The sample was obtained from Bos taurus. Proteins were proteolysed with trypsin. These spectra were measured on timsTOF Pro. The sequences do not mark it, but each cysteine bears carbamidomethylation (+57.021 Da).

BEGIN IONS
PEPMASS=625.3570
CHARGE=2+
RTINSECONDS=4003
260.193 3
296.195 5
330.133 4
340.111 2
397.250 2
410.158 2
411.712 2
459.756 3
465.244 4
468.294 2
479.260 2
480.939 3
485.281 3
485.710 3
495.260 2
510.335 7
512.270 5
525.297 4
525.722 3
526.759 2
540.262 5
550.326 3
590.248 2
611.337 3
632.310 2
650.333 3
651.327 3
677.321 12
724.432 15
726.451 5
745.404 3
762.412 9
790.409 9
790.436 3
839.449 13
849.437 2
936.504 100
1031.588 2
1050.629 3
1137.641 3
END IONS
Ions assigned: y2 (260.193), y3 (397.250), y4 (510.335), y6 (724.432), y7 (839.449), y8 (936.504), y9(2+) (525.297), y7-17(2+) (411.712), y8-18(2+) (459.756), y9-18 (1031.588), b3-18 (296.195), internal-PDVDL (540.262), internal-PDVDLH (677.321)
Match: ISIPDVDLHLK
Conf.: 0.99
Not ruled out: none
Formula: C57H96N14O17; Calculated monoisotopic mass: 1248.7078 Da; Mass error: -6.7 ppm; Matched intensity: 66%; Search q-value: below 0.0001; From protein: AHNAK nucleoprotein (AHNAK, A0A3Q1NE82); Residues whose order the peaks leave open: I1-S2, V6-D7, L10-K11